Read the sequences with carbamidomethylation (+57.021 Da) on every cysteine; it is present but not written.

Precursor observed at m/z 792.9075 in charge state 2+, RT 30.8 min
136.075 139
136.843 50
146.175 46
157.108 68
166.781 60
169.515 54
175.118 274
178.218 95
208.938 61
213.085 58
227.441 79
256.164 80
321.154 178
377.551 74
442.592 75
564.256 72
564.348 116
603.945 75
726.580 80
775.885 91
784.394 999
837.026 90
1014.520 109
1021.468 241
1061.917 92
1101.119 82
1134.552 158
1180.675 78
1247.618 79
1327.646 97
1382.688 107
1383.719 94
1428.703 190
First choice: RTANQYASELIYR - near certain, 99%
Theoretical neutral mass: 1583.8056 Da
Share of listed intensity explained: 62%
Cleavages seen: 7 of 12
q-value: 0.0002
From protein: Porin (Fjoh_1779, A5FJ03)
Protein positions: 381-393
Protein's organism: Flavobacterium johnsoniae
Measured neutral mass: 1583.800 Da
Order not shown by the fragments: A3-Q5, Y6-E9
Assignments:
136.075  imm(Y)
157.108  y(1)-H2O
175.118  y(1)
321.154  y(2)-NH3
564.348  y(4)
784.394  prec-NH3 2+
1014.520  y(8)
1021.468  b(9)
1134.552  b(10)
1247.618  b(11)
1327.646  y(11)
1428.703  y(12)

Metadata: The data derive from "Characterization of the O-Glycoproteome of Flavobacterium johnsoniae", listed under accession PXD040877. Source species: Flavobacterium johnsoniae UW101. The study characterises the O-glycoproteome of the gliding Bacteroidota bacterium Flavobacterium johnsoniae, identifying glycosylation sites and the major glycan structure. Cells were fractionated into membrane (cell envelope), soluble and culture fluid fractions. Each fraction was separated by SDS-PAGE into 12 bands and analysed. Experimental condition: strain: UW101; extract: SDS-PAGE gel bands, trypsin digest. The peptides result from digestion with trypsin. Note that the instrument was Orbitrap Fusion Lumos.